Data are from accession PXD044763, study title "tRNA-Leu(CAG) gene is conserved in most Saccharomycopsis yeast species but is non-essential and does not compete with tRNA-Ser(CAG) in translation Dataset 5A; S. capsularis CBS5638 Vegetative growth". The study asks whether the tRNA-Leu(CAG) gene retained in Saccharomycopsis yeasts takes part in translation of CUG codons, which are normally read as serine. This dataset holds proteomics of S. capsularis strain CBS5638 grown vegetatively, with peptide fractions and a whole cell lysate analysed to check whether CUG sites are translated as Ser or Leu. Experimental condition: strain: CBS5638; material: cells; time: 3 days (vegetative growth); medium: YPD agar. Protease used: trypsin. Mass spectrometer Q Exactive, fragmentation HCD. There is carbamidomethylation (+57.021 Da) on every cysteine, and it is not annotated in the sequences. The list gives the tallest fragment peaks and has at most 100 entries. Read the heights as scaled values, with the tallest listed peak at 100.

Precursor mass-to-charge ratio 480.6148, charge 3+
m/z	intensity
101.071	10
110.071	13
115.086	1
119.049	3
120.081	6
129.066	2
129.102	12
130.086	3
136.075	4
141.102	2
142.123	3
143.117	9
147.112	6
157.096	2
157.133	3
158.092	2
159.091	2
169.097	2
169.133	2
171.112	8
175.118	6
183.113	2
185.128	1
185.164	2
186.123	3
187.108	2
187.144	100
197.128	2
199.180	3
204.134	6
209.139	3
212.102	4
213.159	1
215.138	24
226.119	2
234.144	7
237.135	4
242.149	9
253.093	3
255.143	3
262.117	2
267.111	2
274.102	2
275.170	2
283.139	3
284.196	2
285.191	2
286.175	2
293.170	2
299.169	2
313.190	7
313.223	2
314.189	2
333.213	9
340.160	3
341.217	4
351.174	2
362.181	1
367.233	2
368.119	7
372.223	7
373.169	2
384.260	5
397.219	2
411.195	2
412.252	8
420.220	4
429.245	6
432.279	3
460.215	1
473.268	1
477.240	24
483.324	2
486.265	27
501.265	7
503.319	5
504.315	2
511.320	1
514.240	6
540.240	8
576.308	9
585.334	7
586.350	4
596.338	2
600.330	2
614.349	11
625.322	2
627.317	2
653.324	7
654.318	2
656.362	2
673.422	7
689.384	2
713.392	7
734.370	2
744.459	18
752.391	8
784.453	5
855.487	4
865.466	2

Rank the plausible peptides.
KSDAVLLGAVGGPAGK, 0.99

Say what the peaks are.
486.265 y6, 129.102 y1-H2O, 614.349 b6, 713.392 y9, 501.265 b5, 372.223 y4, 585.334 y7, 204.134 y2, 147.112 y1, 429.245 y5, 784.453 b8, 586.350 a6, 855.487 b9, 130.086 y1-NH3, 186.123 y2-H2O, 187.108 y2-NH3, 596.338 b6-H2O, 275.170 y3, 293.170 y7++, 473.268 a5

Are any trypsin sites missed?
The missed-cleavage count is 1, with no cut after K1.

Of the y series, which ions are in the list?
y1, y2, y3, y4, y5, y6, y7 and y9.

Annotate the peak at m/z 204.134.
Ion: y2. m/z: 204.134. Corresponds to the last 2 residues (GK), charge 1+.

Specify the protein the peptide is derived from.
3-isopropylmalate dehydrogenase (DASC09_000230, A0AAV5QES7, Saccharomycopsis crataegensis), residues 67 to 82.